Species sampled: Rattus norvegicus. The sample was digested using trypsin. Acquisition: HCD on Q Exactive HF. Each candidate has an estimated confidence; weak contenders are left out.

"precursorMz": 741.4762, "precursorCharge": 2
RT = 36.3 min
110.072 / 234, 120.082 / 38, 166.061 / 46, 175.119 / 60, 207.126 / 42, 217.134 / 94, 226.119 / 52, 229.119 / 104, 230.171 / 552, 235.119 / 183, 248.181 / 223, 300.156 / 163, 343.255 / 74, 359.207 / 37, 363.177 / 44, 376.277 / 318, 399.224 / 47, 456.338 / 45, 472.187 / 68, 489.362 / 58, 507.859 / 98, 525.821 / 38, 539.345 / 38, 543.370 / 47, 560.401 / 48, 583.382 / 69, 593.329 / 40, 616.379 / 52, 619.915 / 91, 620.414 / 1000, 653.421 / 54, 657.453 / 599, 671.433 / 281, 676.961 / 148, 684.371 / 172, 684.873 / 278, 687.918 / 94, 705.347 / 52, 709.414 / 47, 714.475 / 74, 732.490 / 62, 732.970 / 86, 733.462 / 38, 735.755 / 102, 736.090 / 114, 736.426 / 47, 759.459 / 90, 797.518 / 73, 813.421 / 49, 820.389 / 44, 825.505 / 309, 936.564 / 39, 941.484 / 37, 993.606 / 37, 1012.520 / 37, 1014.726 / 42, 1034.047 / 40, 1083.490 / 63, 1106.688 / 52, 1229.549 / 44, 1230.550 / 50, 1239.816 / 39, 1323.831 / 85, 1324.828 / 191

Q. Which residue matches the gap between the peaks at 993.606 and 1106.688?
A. The spacing comes out at 113.082. That corresponds to leucine or isoleucine (L/I), residue mass 113.084.

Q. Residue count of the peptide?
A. Peptide length = 9 residues.

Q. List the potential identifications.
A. [Acetyl]-SLPQK[TMT6plex]PALK[TMT6plex] - very high

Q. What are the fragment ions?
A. 230.171 (cleaved tag), 376.277 (y1), 489.362 (y2), 507.859 (y5 2+), 543.370 (y3-NH3), 560.401 (y3), 583.382 (PQK[TMT6plex] internal), 620.414 (y7 2+), 657.453 (y4), 676.961 (y8 2+), 732.970 (parent-NH3 2+), 825.505 (b5), 993.606 (b7), 1014.726 (y5), 1106.688 (b8), 1239.816 (y7)

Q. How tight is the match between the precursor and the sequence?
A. From the calculated m/z, 741.4764, an error of -0.3 ppm follows.

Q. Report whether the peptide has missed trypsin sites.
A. No site was missed.